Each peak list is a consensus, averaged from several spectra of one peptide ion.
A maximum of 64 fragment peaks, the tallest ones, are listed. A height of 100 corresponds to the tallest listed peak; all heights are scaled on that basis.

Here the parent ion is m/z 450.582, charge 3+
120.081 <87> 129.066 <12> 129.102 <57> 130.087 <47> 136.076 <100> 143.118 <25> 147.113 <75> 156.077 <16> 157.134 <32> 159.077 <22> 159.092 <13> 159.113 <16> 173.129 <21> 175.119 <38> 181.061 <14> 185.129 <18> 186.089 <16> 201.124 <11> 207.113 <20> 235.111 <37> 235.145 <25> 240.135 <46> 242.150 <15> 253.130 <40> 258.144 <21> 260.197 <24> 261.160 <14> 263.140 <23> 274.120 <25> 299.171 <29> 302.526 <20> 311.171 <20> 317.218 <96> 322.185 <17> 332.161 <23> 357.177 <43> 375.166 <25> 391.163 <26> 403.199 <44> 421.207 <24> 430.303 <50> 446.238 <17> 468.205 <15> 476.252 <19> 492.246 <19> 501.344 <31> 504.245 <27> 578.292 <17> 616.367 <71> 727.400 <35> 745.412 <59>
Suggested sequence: ASVYAIEDAIGIK
Match confidence: very strong, 99%
Calculated monoisotopic mass: 1348.7238 Da | Explained intensity: 64% | From protein: Hydrogenase-1 large chain (hyaB, P0ACD8) | Organism: Escherichia coli | Stretches of unproven order: A1-S2
Identified fragments: 147.113 y1, 260.197 y2, 317.218 y3, 159.113 y3 2+, 430.303 y4, 501.344 y5, 616.367 y6, 745.412 y7, 159.077 b2, 258.144 b3, 421.207 b4, 492.246 b5, 129.102 y1-H2O, 130.087 y1-NH3, 727.400 y7-H2O, 240.135 b3-H2O, 403.199 b4-H2O, 157.134 int AI-CO, 185.129 int AI, 207.113 int YA-CO, 235.111 int YA, 235.145 int VY-CO, 242.150 int AIG, 263.140 int VY, 357.177 int DAIG, 136.076 imm(Y)

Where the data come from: This sample is of Escherichia coli origin. Fragmented using HCD.